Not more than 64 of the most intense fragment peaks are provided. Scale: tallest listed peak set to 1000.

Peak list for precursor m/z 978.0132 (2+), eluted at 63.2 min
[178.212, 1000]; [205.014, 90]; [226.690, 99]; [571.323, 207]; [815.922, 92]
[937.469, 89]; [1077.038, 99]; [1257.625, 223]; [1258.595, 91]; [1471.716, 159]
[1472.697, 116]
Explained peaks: y5 = 571.32; y10 = 1257.63; y12 +DV = 1471.72
Suggested sequence: IGSLIDVNQSK(gg)DPEGLR (prob. 0.60)
Observed mass: 1954.012 Da

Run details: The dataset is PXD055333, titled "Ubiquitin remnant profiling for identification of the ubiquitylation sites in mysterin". In terms of species, the sample is from Homo sapiens. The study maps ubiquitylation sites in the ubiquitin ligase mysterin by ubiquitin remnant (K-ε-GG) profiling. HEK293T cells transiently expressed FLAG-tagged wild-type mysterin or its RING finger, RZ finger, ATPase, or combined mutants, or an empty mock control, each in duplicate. Sample details: strain: HEK293T; material: cells; genotype: mysterin ATPase mutant (K2426A/K2775A) overexpression; extract: K-ε-GG ubiquitin remnant peptide enrichment. Digested with trypsin. Instrument used: Orbitrap Fusion Lumos. Fragmentation used: HCD.